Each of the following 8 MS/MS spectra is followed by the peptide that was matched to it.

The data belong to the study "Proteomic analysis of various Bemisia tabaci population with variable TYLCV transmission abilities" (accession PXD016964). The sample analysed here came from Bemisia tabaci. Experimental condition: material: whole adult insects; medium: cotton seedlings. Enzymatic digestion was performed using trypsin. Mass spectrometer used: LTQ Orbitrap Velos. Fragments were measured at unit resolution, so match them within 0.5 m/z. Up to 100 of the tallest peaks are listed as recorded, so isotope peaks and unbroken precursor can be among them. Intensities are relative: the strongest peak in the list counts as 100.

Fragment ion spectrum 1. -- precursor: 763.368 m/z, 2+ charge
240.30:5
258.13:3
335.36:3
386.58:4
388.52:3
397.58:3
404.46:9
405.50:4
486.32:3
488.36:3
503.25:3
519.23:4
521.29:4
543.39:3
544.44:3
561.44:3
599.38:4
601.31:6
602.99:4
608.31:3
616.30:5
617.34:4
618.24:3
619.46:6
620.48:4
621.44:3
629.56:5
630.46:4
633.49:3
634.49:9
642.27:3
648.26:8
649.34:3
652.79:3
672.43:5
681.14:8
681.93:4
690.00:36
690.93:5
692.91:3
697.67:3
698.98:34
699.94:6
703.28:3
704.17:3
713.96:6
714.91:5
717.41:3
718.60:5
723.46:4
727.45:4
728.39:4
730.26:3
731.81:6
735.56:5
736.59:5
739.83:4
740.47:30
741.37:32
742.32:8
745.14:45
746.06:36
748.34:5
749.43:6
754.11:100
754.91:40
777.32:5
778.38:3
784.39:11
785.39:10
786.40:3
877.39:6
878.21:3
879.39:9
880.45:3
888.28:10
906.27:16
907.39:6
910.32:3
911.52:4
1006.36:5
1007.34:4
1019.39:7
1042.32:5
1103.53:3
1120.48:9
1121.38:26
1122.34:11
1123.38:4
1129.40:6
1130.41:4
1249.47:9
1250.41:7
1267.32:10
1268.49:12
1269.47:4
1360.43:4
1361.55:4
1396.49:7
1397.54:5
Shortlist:
- KEFTLEEEDKEK with an M+1 precursor (fairly high)
Calculated mass: 1523.7355 Da; Share of listed intensity explained: 42%; Protein's organism: Bemisia tabaci; Residues the ladder does not order: E11-K12
Explained peaks:
519.23: y4
601.31: b5-H2O
634.49: y10^2+
648.26: y5
649.34: y5 iso1
690.00: b11^2+ or y11-H2O^2+
698.98: y11^2+
730.26: b6-H2O
748.34: b6
754.11: precursor-H2O^2+
777.32: y6
778.38: y6 iso1
877.39: b7
878.21: b7 iso1
888.28: y7-H2O
906.27: y7
907.39: y7 iso1
1006.36: b8
1007.34: b8 iso1
1019.39: y8
1120.48: y9
1121.38: b9
1122.34: b9 iso1
1249.47: b10
1267.32: y10
1361.55: b11-NH3
1396.49: y11
1397.54: y11 iso1

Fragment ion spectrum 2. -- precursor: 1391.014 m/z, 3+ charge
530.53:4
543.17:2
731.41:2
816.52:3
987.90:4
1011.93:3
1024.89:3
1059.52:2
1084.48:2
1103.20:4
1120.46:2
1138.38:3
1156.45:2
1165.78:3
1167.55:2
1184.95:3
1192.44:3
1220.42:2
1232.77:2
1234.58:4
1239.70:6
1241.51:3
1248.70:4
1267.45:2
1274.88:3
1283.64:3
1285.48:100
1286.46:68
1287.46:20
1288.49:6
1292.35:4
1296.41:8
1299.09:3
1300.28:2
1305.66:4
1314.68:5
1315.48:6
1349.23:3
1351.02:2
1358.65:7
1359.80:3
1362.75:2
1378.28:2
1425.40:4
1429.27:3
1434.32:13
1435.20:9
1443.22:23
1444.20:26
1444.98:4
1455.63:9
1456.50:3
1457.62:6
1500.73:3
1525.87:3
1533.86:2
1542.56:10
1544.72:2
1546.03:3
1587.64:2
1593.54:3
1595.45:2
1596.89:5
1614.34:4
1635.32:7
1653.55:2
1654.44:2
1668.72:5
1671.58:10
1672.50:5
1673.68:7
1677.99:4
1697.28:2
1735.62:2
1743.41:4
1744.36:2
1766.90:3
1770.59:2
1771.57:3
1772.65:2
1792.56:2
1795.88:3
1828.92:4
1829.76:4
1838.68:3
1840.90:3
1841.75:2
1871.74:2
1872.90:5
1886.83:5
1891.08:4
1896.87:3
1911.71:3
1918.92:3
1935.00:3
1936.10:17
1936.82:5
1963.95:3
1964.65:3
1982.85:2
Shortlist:
- IYLPVDFVTADKFSEDAATGSATVESGIPEGWMGLDVGPK with an M+1 precursor (high)
Calculated mass: 4169.0191 Da; Share of listed intensity explained: 46%; Protein's organism: Bemisia tabaci; Residues the ladder does not order: I1-D11, K12-D16, T19-A22, G27-I28, P29-E30, G31-G38, P39-K40
Explained peaks:
1059.52: y10
1234.58: b11
1267.45: y12-H2O
1285.48: y12
1286.46: y12 iso1
1314.68: b25^2+
1434.32: b28-H2O^2+
1443.22: b28^2+
1455.63: y14
1456.50: y14 iso1
1542.56: y15
1671.58: y16
1672.50: y16 iso1
1770.59: y17
1771.57: y17 iso1
1840.90: b16
1841.75: b16 iso1
1871.74: y18
1911.71: b17
1963.95: b38^2+
1982.85: b18

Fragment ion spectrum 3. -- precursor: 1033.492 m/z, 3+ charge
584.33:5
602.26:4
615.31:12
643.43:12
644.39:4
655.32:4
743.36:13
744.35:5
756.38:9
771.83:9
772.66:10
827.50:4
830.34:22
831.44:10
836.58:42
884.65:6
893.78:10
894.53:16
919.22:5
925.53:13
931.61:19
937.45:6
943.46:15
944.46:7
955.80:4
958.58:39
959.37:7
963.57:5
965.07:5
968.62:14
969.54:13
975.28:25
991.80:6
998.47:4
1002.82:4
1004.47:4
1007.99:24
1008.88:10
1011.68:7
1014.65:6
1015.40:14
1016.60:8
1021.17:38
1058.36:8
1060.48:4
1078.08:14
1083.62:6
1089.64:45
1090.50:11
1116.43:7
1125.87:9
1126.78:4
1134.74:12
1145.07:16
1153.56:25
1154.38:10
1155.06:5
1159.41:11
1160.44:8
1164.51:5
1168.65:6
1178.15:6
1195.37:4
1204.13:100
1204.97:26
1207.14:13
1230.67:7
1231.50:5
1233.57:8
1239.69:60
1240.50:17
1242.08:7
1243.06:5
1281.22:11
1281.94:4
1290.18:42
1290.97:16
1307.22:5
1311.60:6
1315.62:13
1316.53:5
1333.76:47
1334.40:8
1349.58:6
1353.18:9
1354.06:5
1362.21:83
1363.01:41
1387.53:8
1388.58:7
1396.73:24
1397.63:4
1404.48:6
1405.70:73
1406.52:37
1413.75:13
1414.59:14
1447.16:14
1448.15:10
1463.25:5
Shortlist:
- SSISGSTATQYVEDERGGLTDISGASQQPR with an M+1 precursor (high)
Calculated mass: 3096.4596 Da; Share of listed intensity explained: 52%; Protein's organism: Bemisia tabaci; Residues the ladder does not order: S1-I3, E13-D14, R16-L19, T20-D21, G24-A25, S26-Q27, P29-R30
Explained peaks:
602.26: b7-H2O
615.31: y5
743.36: y7
744.35: y7 iso1
771.83: y15^2+
830.34: y8
831.44: y8 iso1
836.58: y16^2+
925.53: y9-H2O
943.46: y9
944.46: y9 iso1
958.58: y18^2+
1007.99: y19^2+
1078.08: b21^2+
1083.62: b11
1089.64: y20^2+
1134.74: b22^2+
1153.56: y21^2+
1159.41: y11
1160.44: y11 iso1
1164.51: b12-H2O
1178.15: b23^2+
1204.13: y22^2+
1239.69: y23^2+
1242.08: b25^2+
1290.18: y24^2+
1333.76: y25^2+
1349.58: b27^2+
1362.21: y26^2+
1405.70: y27^2+
1413.75: b28^2+

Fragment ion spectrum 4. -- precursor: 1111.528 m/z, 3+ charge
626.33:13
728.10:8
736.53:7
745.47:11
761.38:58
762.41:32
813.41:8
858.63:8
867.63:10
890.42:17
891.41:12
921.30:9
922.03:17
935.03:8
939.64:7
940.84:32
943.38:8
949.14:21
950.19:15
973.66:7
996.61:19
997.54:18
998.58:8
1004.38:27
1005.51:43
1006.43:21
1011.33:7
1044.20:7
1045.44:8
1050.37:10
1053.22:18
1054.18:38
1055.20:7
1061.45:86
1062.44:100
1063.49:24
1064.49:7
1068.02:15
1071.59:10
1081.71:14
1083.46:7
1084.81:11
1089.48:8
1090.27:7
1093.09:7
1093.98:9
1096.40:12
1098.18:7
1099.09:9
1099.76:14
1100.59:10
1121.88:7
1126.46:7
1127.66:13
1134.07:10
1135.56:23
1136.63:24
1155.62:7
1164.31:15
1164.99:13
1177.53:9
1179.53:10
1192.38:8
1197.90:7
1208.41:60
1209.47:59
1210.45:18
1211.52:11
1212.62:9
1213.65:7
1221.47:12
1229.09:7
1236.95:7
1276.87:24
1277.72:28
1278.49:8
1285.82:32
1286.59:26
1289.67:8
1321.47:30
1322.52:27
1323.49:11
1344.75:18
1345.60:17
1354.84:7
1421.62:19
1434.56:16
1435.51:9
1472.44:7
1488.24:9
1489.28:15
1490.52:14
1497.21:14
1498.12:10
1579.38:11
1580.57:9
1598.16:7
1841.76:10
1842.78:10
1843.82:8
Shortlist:
- QNIMRPGYETGNQPFYLLFGNEPYYYR with an M+2 precursor (fairly high)
Calculated mass: 3329.5604 Da; Share of listed intensity explained: 40%; Protein's organism: Bemisia tabaci; Residues the ladder does not order: Q1-R5, P6-E9, T10-Q13, P14-F15, P23-Y25, Y26-R27
Explained peaks:
626.33: b5-NH3
745.47: b13^2+
761.38: y5
762.41: y5 iso1
867.63: b15^2+
890.42: y6
891.41: y6 iso1
921.30: y14^2+
943.38: b8-NH3
949.14: b16^2+
996.61: b17-H2O^2+
1004.38: y7
1005.51: b17^2+
1061.45: y8
1089.48: b9
1126.46: b19-H2O^2+
1135.56: b19^2+
1164.31: b20^2+
1208.41: y9
1221.47: b21^2+
1285.82: b22^2+
1321.47: y10
1322.52: y10 iso1
1344.75: y22^2+
1434.56: y11
1435.51: y11 iso1
1488.24: y24^2+ or b25-H2O^2+
1497.21: b25^2+
1841.76: y14
1842.78: y14 iso1

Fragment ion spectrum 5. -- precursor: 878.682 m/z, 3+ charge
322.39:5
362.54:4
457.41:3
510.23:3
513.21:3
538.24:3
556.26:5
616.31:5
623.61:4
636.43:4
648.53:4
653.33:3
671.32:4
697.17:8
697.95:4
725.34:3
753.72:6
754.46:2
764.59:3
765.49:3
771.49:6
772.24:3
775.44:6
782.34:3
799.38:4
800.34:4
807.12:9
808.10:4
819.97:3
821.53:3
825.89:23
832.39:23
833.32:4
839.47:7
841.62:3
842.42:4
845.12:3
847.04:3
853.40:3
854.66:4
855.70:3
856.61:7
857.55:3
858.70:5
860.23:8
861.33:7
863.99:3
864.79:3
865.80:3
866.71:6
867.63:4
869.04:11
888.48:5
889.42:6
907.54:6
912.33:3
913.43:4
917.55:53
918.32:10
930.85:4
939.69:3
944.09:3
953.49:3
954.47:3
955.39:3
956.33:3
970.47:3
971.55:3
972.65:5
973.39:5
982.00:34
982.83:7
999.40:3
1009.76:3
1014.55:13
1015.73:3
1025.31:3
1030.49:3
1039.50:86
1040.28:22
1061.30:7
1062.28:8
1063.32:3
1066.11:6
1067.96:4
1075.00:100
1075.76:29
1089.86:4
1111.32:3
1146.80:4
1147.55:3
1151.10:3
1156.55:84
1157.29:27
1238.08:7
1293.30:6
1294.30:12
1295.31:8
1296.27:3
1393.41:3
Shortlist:
- TGYYADEGLNC(+45.99)EVFHYC(+45.99)QDSAR with an M+1 precursor (high)
Calculated mass: 2632.0127 Da; Share of listed intensity explained: 47%; Protein's organism: Bemisia tabaci; Residues the ladder does not order: T1-G2, G8-L9, N10-F14, H15-Y16, C17-R22
Explained peaks:
556.26: b5
671.32: b6
725.34: y6
825.89: y20^3+
832.39: y13^2+
917.55: y15^2+
970.47: b9
982.00: y16^2+
1025.31: y8
1039.50: y17^2+
1075.00: y18^2+
1156.55: y19^2+

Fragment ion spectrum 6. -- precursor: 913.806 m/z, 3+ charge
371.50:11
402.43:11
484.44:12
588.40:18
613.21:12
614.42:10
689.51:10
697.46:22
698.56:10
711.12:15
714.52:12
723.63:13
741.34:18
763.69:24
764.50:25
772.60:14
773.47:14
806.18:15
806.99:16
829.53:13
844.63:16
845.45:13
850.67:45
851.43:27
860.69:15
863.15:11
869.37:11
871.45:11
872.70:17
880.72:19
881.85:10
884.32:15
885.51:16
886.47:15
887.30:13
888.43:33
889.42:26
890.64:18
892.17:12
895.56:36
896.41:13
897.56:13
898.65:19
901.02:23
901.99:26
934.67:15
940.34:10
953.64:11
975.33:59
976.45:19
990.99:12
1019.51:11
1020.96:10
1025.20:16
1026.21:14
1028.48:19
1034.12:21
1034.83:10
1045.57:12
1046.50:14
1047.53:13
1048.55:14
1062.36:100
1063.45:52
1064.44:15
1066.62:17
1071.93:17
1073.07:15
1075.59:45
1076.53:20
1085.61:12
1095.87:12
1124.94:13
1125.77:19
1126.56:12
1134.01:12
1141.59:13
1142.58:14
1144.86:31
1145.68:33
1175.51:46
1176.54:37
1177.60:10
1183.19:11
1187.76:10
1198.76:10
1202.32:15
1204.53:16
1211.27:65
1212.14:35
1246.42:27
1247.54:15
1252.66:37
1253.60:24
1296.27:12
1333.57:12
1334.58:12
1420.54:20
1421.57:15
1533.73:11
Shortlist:
- STKGDVTTVESVISSAISSFQEIHSK with an M+2 precursor (high)
Calculated mass: 2736.3818 Da; Share of listed intensity explained: 39%; Protein's organism: Bemisia tabaci; Residues the ladder does not order: S1-T2, G4-D5, T8-E10, S11-V12, E22-H24
Explained peaks:
613.21: y5
741.34: y6
850.67: y24^3+
860.69: y16^2+
888.43: y7
975.33: y8
976.45: y8 iso1
1025.20: y19^2+
1062.36: y9
1063.45: y9 iso1
1075.59: y20^2+
1124.94: y21^2+
1175.51: y10
1176.54: y10 iso1
1204.53: b12
1211.27: y23^2+
1246.42: y11
1247.54: y11 iso1
1252.66: b24^2+
1296.27: b25^2+
1333.57: y12
1334.58: y12 iso1
1420.54: y13
1421.57: y13 iso1
1533.73: y14

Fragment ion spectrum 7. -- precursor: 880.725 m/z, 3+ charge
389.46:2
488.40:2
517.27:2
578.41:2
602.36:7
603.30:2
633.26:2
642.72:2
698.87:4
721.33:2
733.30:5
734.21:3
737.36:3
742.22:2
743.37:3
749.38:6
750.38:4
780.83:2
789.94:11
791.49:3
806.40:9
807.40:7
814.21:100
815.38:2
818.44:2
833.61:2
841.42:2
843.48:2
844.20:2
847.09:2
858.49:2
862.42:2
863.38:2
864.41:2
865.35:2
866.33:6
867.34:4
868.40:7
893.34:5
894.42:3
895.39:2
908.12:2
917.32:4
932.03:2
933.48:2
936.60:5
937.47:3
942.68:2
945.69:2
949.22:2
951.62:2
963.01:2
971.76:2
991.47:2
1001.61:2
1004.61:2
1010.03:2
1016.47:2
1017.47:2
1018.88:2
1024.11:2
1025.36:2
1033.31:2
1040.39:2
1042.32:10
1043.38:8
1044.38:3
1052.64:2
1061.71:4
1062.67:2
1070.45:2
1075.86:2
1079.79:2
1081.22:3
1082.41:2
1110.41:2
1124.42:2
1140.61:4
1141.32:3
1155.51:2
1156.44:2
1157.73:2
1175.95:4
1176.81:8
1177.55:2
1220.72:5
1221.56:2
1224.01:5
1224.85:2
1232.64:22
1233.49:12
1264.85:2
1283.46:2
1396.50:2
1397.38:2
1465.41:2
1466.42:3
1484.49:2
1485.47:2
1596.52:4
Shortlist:
- QFLQC(+45.99)AESQSDLSLC(+45.99)SGFNEAIR with an M+2 precursor (high)
Calculated mass: 2637.1332 Da; Share of listed intensity explained: 30%; Protein's organism: Bemisia tabaci; Residues the ladder does not order: Q1-Q4, C5-A6, Q9-L12, N19-A21
Explained peaks:
602.36: y5
603.30: y5 iso1
698.87: b12^2+
737.36: b6
749.38: y6
750.38: y6 iso1
789.94: b14-H2O^2+
806.40: y7
843.48: y15^2+
866.33: b7
867.34: b7 iso1
893.34: y8
894.42: y8 iso1
1018.88: b18^2+
1025.36: y9-NH3
1042.32: y9
1043.38: y9 iso1
1061.71: y19^2+
1155.51: y10
1156.44: y10 iso1
1175.95: b21^2+
1232.64: b22^2+
1396.50: b12
1397.38: b12 iso1

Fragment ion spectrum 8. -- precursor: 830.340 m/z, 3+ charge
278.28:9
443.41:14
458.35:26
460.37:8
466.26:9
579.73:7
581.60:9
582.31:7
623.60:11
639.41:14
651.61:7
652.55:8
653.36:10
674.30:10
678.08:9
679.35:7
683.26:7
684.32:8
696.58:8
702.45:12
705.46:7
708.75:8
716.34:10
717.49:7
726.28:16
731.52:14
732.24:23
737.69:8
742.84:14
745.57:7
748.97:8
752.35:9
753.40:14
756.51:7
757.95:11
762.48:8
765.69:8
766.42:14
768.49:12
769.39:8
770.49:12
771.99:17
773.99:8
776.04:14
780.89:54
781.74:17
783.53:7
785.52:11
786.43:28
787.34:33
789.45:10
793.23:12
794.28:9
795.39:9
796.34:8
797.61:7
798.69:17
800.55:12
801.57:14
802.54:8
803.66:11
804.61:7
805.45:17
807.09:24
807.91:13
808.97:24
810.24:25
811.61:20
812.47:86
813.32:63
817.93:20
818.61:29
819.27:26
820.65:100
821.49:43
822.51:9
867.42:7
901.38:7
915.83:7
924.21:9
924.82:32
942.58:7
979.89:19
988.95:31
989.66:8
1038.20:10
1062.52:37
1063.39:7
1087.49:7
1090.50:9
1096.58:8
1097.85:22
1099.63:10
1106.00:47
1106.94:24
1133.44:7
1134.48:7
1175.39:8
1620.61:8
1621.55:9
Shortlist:
- YNSFENNNNNDNEDEKNNSGR with an M+1 precursor (fairly high)
Calculated mass: 2486.9919 Da; Share of listed intensity explained: 22%; Residues the ladder does not order: Y1-N2, N12-E13, D14-R21
Explained peaks:
278.28: b2
460.37: y8^2+
581.60: y10^2+
639.41: y11^2+
696.58: y12^2+
708.75: y18^3+
737.69: y19^3+
753.40: y13^2+
785.52: b13^2+
786.43: y7-H2O
787.34: y7-NH3
801.57: y14-H2O^2+
810.24: y14^2+
867.42: y15^2+
901.38: y8-H2O
924.82: y16^2+
988.95: y17^2+
1062.52: y18^2+
1106.00: y19^2+